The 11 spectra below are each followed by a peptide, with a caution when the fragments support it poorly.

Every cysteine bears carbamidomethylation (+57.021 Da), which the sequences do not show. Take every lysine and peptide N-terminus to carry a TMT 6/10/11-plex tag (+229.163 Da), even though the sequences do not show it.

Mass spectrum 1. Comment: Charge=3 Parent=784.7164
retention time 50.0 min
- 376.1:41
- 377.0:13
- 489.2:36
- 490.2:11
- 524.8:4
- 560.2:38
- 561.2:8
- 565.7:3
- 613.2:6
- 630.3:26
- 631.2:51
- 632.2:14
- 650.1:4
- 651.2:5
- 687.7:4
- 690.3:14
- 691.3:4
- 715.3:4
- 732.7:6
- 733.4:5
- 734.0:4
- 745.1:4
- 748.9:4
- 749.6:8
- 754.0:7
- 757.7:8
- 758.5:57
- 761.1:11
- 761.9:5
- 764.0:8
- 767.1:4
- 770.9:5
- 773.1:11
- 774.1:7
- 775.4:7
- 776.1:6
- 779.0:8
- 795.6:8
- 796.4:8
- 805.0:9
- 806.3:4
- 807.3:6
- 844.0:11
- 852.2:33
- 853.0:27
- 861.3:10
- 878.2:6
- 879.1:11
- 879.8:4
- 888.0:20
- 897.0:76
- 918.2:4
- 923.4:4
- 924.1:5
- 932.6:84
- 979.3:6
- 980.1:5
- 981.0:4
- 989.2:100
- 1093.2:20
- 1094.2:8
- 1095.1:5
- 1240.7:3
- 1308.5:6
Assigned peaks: {"y1": 376.1, "y2": 489.2, "y3": 560.2, "y4": 631.2, "y8²⁺": 524.8, "y10²⁺": 630.3, "y13²⁺": 773.1, "b5": 807.3, "b7": 979.3, "b8": 1093.2, "b11²⁺": 732.7, "b12²⁺": 761.1, "b13²⁺": 805.0, "b14²⁺": 861.3, "b15²⁺": 897.0, "b16²⁺": 932.6, "b17²⁺": 989.2, "y4-H2O": 613.2, "b13-H2O²⁺": 795.6, "b14-H2O²⁺": 852.2, "y1 isotope": 377.0, "y2 isotope": 490.2, "y3 isotope": 561.2, "y4 isotope": 632.2, "b8 isotope": 1094.2}
Sequence: DSSQCN[+0.9840]GNPNCGSIAALK
Confidence: probable, 85%
Competing matches: something else (outside chance, 15%)
Molecular formula: C89[13C]8H160N26[15N]2O35S2; Precursor error: +0.9 ppm; Explained intensity: 67%

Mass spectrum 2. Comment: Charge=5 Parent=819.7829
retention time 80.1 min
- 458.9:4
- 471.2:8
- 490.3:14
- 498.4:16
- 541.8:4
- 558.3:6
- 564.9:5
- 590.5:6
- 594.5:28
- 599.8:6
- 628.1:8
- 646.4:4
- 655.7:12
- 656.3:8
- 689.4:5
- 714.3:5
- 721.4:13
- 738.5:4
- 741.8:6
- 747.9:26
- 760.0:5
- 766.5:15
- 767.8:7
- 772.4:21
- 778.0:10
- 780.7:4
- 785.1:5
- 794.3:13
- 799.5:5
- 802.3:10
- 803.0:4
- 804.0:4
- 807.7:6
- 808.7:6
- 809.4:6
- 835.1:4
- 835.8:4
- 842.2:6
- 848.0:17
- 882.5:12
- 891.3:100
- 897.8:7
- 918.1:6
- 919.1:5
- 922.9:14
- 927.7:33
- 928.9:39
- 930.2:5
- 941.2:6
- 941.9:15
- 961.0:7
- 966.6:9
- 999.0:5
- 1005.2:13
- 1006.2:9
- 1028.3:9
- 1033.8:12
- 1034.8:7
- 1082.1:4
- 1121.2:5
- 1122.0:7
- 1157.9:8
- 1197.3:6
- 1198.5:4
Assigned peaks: {"y2": 490.3, "y12²⁺": 778.0, "y14²⁺": 891.3, "y18³⁺": 747.9, "y21³⁺": 848.0, "y23³⁺": 928.9, "y24³⁺": 966.6, "b2": 471.2, "b3": 558.3, "b4": 721.4, "b6²⁺": 498.4, "b14²⁺": 927.7, "b18²⁺": 1157.9}
Sequence: QISYNCSDLDQSNVTEETPEGEEHPVADTENK at M+1
Confidence: probable, 95%
Competing matches: n/a
Molecular formula: C164[13C]8H267N43[15N]2O68S; Explained intensity: 43%

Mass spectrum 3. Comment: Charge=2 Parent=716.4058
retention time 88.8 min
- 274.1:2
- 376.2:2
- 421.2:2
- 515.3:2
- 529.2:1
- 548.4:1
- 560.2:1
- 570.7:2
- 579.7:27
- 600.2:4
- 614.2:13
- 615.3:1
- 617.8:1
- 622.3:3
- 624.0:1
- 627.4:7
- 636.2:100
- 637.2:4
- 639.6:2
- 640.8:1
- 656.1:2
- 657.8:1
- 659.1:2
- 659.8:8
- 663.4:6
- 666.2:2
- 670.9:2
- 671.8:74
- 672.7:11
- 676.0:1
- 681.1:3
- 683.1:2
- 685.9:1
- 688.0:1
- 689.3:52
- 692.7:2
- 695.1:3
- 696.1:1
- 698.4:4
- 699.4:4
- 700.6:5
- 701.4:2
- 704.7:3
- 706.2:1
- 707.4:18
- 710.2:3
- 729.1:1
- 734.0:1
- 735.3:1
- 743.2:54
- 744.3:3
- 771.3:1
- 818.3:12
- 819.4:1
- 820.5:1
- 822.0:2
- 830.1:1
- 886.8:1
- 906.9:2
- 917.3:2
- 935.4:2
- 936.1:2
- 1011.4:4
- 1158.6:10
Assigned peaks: {"y3": 274.1, "y4": 421.2, "y7": 689.3, "y8": 818.3, "b4": 614.2, "b5": 743.2, "b8": 1011.4, "b9": 1158.6, "parent-H2O²⁺": 707.4, "b4 isotope": 615.3, "b5 isotope": 744.3, "y8 isotope": 819.4}
Sequence: VSVVEPGNFIAA
Confidence: probable, 85%
Competing matches: something else (outside chance, 15%)
Molecular formula: C63[13C]4H107N14[15N]O19; Precursor error: -0.1 ppm; Explained intensity: 35%

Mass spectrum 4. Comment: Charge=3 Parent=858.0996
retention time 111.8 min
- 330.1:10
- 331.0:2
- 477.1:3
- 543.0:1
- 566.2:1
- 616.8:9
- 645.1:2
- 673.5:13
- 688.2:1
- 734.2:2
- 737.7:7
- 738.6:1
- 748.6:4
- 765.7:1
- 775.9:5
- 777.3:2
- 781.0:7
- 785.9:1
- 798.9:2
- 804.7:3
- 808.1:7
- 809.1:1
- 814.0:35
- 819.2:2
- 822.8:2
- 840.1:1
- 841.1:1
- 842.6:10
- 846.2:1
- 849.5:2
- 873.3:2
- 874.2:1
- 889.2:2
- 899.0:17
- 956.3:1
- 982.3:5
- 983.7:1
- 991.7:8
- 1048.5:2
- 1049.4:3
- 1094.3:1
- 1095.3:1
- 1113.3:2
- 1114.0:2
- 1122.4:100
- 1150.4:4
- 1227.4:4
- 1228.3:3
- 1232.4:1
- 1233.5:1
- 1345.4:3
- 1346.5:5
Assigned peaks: {"y3": 330.1, "y4": 477.1, "y11": 1227.4, "b8²⁺": 616.8, "b9": 1345.4, "b9²⁺": 673.5, "b12²⁺": 842.6, "b13²⁺": 899.0, "b15²⁺": 991.7, "b16²⁺": 1048.5, "b17²⁺": 1122.4, "b15-H2O²⁺": 982.3, "y11 isotope": 1228.3}
Sequence: MYSYVTEELPQLINANFPVD
Confidence: probable, 90%
Competing matches: n/a
Molecular formula: C115[13C]4H179N24[15N]O36S; Precursor error: -0.0 ppm; Explained intensity: 60%

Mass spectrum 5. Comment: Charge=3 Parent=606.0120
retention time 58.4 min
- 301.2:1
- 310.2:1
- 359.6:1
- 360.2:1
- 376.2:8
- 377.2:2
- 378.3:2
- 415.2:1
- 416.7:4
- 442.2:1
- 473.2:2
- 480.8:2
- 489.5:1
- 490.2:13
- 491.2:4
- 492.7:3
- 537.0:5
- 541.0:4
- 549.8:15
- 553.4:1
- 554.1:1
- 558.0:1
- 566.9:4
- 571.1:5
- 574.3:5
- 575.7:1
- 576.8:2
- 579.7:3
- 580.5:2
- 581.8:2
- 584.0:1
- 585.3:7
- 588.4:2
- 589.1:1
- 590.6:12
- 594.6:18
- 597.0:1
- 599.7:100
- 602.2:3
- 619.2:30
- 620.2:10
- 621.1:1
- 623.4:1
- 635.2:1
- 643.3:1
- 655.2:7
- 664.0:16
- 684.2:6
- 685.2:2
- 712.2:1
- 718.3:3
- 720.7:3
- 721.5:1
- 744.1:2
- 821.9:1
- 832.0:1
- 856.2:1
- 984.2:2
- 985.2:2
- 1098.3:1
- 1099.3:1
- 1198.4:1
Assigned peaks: {"y1": 376.2, "y2": 490.2, "y3": 619.2, "y4": 718.3, "y5²⁺": 416.7, "y8²⁺": 566.9, "b3": 571.1, "b4": 684.2, "b7": 984.2, "b7²⁺": 492.7, "b8²⁺": 549.8, "b9²⁺": 599.7, "b10²⁺": 664.0, "b11²⁺": 720.7, "y3-NH3": 602.2, "b9-H2O²⁺ or b9-NH3²⁺": 590.6, "y1 isotope": 377.2, "y2 isotope": 491.2, "y3 isotope": 620.2, "b4 isotope": 685.2}
Sequence: LVEIN[+0.9840]GQNVENK
Confidence: probable, 95%
Competing matches: n/a
Molecular formula: C73[13C]8H136N18[15N]2O26; Precursor error: -0.1 ppm; Explained intensity: 72%

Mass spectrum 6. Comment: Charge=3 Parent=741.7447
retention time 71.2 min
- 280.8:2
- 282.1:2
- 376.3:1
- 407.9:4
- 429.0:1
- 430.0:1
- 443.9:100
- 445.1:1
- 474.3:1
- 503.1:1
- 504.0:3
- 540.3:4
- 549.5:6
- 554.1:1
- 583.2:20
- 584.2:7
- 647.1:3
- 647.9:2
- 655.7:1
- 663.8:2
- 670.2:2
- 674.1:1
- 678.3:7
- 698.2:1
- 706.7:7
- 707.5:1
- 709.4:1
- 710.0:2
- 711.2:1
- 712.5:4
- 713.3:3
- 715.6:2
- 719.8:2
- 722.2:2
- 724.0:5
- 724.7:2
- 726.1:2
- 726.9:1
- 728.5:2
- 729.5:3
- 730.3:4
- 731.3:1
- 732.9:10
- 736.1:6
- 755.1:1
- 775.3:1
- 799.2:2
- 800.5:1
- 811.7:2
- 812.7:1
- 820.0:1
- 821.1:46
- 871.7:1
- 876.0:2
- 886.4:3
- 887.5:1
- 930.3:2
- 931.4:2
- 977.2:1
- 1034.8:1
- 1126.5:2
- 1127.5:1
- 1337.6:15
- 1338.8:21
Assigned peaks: {"y5": 583.2, "y8": 930.3, "y12": 1337.6, "b4": 886.4, "b4²⁺": 443.9, "b6²⁺": 549.5, "b8²⁺": 647.1, "b11²⁺": 821.1, "y5 isotope": 584.2, "b4 isotope": 887.5, "y8 isotope": 931.4}
Sequence: KSPDPNPVMTDTPIPR
Confidence: secure, 99%
Competing matches: n/a
Molecular formula: C92[13C]8H165N23[15N]2O29S; Precursor error: -0.5 ppm; Explained intensity: 60%

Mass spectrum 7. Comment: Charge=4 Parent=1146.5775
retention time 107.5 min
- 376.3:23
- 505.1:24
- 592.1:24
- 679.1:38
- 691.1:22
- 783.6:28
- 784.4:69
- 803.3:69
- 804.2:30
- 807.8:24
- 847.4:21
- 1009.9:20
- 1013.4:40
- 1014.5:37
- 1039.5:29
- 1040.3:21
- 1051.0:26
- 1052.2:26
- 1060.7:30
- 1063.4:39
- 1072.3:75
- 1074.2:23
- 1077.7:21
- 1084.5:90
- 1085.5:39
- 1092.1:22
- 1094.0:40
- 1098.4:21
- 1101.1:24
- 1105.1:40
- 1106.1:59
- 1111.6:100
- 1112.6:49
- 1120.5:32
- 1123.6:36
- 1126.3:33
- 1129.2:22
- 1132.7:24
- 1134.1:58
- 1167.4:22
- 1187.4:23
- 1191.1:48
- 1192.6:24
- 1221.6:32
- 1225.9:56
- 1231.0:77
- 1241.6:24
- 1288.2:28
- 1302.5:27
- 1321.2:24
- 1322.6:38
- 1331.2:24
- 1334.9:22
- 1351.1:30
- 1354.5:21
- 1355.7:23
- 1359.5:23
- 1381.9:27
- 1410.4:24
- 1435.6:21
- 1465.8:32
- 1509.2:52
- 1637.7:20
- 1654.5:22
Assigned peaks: {"y2": 505.1, "y3": 592.1, "y4": 679.1, "y13²⁺": 783.6, "y19²⁺": 1072.3, "y22²⁺": 1231.0, "b5": 803.3, "b7": 1013.4, "b8": 1084.5, "b26²⁺": 1509.2, "b5 isotope": 804.2, "b8 isotope": 1085.5}
Sequence: ALLYLPIAPEVEDPEENPYGPPPDAVPSSLMDEGASSEK at M+1
Confidence: probable, 85%
Competing matches: something else (outside chance, 15%)
Molecular formula: C199[13C]8H319N43[15N]2O69S; Explained intensity: 27%

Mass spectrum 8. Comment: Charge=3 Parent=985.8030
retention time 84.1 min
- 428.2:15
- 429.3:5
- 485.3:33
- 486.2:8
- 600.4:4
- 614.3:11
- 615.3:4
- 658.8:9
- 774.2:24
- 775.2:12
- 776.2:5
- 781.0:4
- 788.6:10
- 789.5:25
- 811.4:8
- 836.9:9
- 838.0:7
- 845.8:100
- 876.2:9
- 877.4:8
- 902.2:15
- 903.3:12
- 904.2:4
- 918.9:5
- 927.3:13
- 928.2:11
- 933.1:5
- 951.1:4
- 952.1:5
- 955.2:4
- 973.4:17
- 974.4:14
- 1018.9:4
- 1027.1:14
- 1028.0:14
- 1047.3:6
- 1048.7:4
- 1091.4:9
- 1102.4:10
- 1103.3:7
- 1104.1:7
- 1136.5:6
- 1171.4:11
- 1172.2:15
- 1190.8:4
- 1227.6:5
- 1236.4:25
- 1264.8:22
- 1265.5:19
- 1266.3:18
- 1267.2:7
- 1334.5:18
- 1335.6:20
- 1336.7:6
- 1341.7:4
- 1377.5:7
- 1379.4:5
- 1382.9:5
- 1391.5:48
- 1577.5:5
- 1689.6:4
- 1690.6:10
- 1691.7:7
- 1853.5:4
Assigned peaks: {"y4": 428.2, "y5": 485.3, "y6": 614.3, "y7": 774.2, "y9": 973.4, "y10": 1102.4, "y11": 1265.5, "b5": 876.2, "b9": 1236.4, "b10": 1335.6, "b12": 1577.5, "b12²⁺": 789.5, "b13²⁺": 845.8, "b14²⁺": 927.3, "b17²⁺": 1091.4, "b18²⁺": 1171.4, "b20²⁺": 1264.8, "b22²⁺": 1341.7, "b23²⁺": 1391.5, "b13-H2O²⁺": 836.9, "y4 isotope": 429.3, "y5 isotope": 486.2, "y6 isotope": 615.3, "y7 isotope": 775.2, "y10 isotope": 1103.3, "y11 isotope": 1266.3, "b10 isotope": 1336.7}
Sequence: LMCELGN[+0.9840]STVNQIYEAQCEGPGVR
Confidence: uncertain, 60%
Competing matches: LMCELGNSTVN[+0.9840]QIYEAQCEGPGVR (outside chance, 30%); LMCELGNSTVNQ[+0.9840]IYEAQCEGPGVR (outside chance, 5%)

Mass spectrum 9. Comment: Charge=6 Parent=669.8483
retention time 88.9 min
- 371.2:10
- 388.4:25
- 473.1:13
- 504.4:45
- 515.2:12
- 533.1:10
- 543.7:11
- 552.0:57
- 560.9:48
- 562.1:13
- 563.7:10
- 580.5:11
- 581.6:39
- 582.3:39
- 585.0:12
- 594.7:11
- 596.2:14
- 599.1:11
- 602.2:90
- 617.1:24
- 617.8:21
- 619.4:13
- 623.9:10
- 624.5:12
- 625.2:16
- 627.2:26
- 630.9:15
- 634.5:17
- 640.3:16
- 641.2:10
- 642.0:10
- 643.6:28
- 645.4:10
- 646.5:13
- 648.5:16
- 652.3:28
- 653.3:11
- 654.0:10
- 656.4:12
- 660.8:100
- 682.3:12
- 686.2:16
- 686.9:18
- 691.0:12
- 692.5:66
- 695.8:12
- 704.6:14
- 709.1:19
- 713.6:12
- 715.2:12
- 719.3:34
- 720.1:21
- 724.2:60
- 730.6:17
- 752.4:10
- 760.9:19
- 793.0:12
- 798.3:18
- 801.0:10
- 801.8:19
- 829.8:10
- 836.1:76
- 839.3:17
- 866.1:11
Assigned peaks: {"y3": 602.2, "y17³⁺": 692.5}
Sequence: GGTSPYNTLIAESVGFNPSSPPVFNSPGSYREPK at M+2
Confidence: favoured, 70%
Competing matches: something else (outside chance, 30%)

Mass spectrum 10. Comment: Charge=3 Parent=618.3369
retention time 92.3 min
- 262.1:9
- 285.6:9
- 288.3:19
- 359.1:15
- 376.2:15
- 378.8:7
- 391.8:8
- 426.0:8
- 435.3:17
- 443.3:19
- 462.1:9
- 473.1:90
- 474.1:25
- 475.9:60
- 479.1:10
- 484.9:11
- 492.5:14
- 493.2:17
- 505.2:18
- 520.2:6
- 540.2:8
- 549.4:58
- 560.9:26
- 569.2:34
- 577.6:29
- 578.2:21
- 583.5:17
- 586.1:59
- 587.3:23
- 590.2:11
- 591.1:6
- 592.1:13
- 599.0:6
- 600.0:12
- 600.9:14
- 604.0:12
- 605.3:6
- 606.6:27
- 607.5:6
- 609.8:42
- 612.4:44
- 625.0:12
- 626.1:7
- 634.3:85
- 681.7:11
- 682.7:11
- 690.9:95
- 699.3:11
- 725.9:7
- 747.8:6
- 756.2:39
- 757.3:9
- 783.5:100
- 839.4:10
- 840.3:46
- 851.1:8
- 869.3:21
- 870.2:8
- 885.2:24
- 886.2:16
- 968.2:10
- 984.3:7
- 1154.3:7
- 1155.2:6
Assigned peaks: {"y2": 288.3, "y3": 359.1, "y4": 473.1, "y5": 586.1, "y6": 699.3, "y7": 756.2, "y7²⁺": 378.8, "y8": 885.2, "y8²⁺": 443.3, "y9": 984.3, "y9²⁺": 493.2, "b6": 869.3, "b7": 968.2, "b7²⁺": 484.9, "b8²⁺": 549.4, "b9": 1154.3, "b9²⁺": 577.6, "b10²⁺": 634.3, "b11²⁺": 690.9, "b12²⁺": 747.8, "b13²⁺": 783.5, "b14²⁺": 840.3, "b6-H2O": 851.1, "b7-H2O²⁺": 475.9, "b8-H2O²⁺": 540.2, "parent-H2O³⁺": 612.4, "y5 isotope": 587.3, "y7 isotope": 757.3, "b6 isotope": 870.2, "y8 isotope": 886.2, "b9 isotope": 1155.2}
Sequence: DQ[+0.9840]PPNSVEGLLNALR
Confidence: uncertain, 45%
Competing matches: DQPPN[+0.9840]SVEGLLNALR (uncertain, 45%)

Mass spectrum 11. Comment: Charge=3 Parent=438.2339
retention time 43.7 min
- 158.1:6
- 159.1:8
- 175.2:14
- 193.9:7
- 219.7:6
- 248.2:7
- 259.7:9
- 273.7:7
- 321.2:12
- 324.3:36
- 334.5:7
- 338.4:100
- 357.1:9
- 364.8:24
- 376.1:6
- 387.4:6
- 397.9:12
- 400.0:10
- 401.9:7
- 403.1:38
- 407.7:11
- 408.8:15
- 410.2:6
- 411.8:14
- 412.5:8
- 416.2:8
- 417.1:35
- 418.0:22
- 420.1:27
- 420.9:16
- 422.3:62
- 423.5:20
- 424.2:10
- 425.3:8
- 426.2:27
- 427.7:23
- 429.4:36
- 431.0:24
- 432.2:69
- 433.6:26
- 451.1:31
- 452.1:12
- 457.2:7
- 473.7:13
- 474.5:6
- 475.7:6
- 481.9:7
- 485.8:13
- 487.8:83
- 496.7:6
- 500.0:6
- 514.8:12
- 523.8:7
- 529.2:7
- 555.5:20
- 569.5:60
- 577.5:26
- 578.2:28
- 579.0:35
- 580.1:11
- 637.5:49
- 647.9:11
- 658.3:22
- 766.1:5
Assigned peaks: {"y1": 175.2, "y2": 338.4, "y3": 451.1, "y4": 637.5, "b1²⁺": 193.9, "b5²⁺": 487.8, "b6²⁺": 569.5, "y1-NH3": 158.1, "y2-NH3": 321.2, "parent-H2O³⁺": 432.2, "immonium W": 159.1, "y3 isotope": 452.1}
Sequence: RCEWIYR at M+1
Confidence: secure, 99%
Competing matches: n/a
Molecular formula: C56[13C]4H91N16[15N]O14S; Explained intensity: 35%

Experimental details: The sample was obtained from Mus musculus. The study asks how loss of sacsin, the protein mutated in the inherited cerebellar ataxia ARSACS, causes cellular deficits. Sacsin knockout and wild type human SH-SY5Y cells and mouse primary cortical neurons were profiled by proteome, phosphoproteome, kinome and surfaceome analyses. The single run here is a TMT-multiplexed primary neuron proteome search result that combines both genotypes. Proteolysis: trypsin. Acquired with CID fragmentation. The fragment scans are low resolution (about ±0.5 m/z).